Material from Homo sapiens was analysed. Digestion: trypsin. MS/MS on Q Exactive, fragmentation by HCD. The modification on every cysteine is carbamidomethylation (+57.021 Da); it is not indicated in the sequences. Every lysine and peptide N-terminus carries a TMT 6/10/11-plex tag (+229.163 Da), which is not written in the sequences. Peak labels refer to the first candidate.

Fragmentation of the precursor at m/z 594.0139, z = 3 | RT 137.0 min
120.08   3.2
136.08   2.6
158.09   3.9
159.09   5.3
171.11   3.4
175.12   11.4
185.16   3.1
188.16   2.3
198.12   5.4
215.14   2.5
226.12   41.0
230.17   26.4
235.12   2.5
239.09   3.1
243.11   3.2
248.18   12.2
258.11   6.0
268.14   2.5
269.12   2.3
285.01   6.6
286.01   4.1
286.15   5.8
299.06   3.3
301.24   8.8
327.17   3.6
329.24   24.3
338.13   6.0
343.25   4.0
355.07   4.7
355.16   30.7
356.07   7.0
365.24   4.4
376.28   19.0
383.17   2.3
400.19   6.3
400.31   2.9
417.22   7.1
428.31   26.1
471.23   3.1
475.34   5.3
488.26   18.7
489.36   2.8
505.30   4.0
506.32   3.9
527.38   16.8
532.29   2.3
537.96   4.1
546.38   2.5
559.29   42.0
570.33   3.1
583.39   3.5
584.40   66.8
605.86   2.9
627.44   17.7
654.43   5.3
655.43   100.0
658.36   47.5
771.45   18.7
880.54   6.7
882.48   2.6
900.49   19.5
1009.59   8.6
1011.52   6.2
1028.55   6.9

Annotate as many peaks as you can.
y1 +R 175.12
y3 +NQ 417.22
y4 +A 488.26
y5 +A 559.29
y6 +V 658.36
y7 +I 771.45
y8 +E 900.49
y9 +Q 1028.55
b1 +V 329.24
b2 +V 428.31
b3 +V 527.38
b4 +G 584.40
b5 +A 655.43
b7 +PQ 880.54
b8 +E 1009.59
y1-NH3 158.09
y2-NH3 286.15
y3-NH3 400.19
y4-NH3 471.23
y8-H2O 882.48
y9-NH3 1011.52
a1 301.24
a2 400.31
a5 627.44
int VA 171.11
int PQ-CO 198.12
int PQ 226.12
int NQ 243.11
int QE 258.11
int PQE 355.16
tag ion 230.17

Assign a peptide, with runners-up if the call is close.
VVVGAPQEIVAANQR (confidence 0.99)